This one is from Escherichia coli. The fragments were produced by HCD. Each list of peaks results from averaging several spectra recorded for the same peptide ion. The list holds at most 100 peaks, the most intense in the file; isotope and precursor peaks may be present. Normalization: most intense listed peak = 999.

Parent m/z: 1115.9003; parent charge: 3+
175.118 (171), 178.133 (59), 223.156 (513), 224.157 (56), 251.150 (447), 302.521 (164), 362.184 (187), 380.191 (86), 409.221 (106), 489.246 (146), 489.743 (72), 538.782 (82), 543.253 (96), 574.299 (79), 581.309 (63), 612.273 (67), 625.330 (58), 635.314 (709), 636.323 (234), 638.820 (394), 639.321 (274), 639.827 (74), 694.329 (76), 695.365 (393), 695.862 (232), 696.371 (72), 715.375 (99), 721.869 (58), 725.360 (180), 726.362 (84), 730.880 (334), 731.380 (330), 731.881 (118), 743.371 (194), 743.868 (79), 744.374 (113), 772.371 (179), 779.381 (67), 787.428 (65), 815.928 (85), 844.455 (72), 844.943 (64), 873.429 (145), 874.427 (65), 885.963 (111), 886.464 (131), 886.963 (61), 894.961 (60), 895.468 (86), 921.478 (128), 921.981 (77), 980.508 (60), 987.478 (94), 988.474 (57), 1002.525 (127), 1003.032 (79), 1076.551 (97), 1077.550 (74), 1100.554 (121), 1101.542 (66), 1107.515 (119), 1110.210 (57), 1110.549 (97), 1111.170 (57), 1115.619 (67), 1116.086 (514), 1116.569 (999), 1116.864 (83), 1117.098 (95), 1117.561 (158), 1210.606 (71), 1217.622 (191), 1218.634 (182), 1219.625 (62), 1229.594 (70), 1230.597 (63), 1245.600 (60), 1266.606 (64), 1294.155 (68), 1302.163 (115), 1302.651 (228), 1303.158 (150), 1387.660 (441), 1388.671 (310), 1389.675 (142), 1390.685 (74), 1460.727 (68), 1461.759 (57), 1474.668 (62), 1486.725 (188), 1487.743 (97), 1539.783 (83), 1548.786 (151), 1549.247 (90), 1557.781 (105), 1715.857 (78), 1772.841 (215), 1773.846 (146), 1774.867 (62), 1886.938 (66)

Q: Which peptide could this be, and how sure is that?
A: HIEYSLPHVAELALGGTAVGTELNTHPEYAR (0.99)

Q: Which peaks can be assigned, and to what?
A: 175.118 is y1; 223.156 is a2; 224.157 is a2 isotope; 251.150 is b2; 362.184 is b3-H2O; 380.191 is b3; 409.221 is y3; 489.246 is b8++; 489.743 is b8++ isotope; 538.782 is b9++; 543.253 is b4; 574.299 is b10++; 612.273 is b5-H2O; 635.314 is y5; 636.323 is y5 isotope; 638.820 is b11++; 639.321 is b11++ isotope; 639.827 is b11++ 2nd isotope; 694.329 is y12++; 695.365 is b12++; 695.862 is b12++ isotope; 696.371 is b12++ 2nd isotope; 715.375 is a6; 721.869 is b13-H2O++; 725.360 is b6-H2O; 726.362 is b6-H2O isotope; 730.880 is b13++; 731.380 is b13++ isotope; 731.881 is b13++ 2nd isotope; 743.371 is b6; 744.374 is b6 isotope; 772.371 is y6; 779.381 is y14++; 787.428 is b14++; 815.928 is b15++; 844.455 is b16++; 844.943 is b16++ isotope; 873.429 is y7; 874.427 is y7 isotope; 885.963 is b17-H2O++; 886.464 is b17-H2O++ isotope; 886.963 is b17-H2O++ 2nd isotope; 894.961 is b17++; 895.468 is b17++ isotope; 921.478 is b18-H2O++; 921.981 is b18-H2O++ isotope; 987.478 is y8; 988.474 is y8 isotope; 1076.551 is b9; 1077.550 is b9 isotope; 1100.554 is y9; 1101.542 is y9 isotope; 1110.210 is precursor-NH3+++; 1110.549 is precursor-NH3+++ isotope; 1229.594 is y10; 1230.597 is y10 isotope; 1302.163 is y25++; 1302.651 is y25++ isotope; 1303.158 is y25++ 2nd isotope; 1387.660 is y12; 1388.671 is y12 isotope; 1389.675 is y12 2nd isotope; 1390.685 is y12 3rd isotope; 1460.727 is b13; 1486.725 is y13; 1487.743 is y13 isotope; 1539.783 is y14-H2O; 1557.781 is y14; 1715.857 is y16; 1772.841 is y17; 1773.846 is y17 isotope; 1774.867 is y17 2nd isotope